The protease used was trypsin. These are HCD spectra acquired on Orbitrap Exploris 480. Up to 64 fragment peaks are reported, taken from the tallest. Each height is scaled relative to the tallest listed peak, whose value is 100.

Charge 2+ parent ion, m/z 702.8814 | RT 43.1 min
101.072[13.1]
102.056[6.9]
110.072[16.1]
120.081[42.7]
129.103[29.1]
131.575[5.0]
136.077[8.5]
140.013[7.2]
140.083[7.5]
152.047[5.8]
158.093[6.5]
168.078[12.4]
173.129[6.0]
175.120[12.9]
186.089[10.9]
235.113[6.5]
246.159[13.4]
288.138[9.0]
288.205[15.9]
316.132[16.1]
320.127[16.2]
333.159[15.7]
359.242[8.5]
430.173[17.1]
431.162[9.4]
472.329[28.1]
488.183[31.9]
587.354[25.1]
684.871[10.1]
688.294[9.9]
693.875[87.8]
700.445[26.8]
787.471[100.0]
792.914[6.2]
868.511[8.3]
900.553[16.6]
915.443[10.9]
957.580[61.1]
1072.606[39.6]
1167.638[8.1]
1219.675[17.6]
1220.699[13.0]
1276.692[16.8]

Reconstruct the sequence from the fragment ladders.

Precursor: m/z 702.8814; charge: 2+; neutral mass: 1403.748 Da.

y ions: C-terminus first, starting mass water plus a proton (19.018):
y1 175.120: +156.102 = R
y2 246.159: +71.039 = A
y3 359.242: +113.083 = L/I
y4 472.329: +113.087 = L/I
y5 587.354: +115.025 = D
y6 700.445: +113.091 = L/I
y7 787.471: +87.026 = S
y8 900.553: +113.082 = L/I
y9 957.580: +57.027 = G
y10 1072.606: +115.026 = D
y11 1219.675: +147.069 = F
y12 1276.692: +57.017 = G
From the last y ion to the whole peptide (MH+): 128.06 = Q

Reading the b ions from the N-terminus, with a proton (1.007) as the start:
b2 186.089: +185.082 = a gap that fits A + N, or G + Q (order open)
b3 333.159: +147.070 = F

Assigned peptide QGFDGLSLDLLAR, theoretical mass 1403.741 Da. Caveat: nothing in these steps tells L from I.

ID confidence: very strong
Peak annotations: 101.072 -> a1, 120.081 -> imm. F, 158.093 -> a2, 168.078 -> b2-H2O, 175.120 -> y1, 186.089 -> b2, 246.159 -> y2, 316.132 -> b3-NH3, 320.127 -> int GFD, 333.159 -> b3, 359.242 -> y3, 430.173 -> b4-H2O, 431.162 -> b4-NH3, 472.329 -> y4, 488.183 -> b5-NH3, 587.354 -> y5, 688.294 -> b7-NH3, 693.875 -> parent-H2O(2+), 700.445 -> y6, 787.471 -> y7, 900.553 -> y8, 915.443 -> b9-H2O, 957.580 -> y9, 1072.606 -> y10, 1219.675 -> y11, 1276.692 -> y12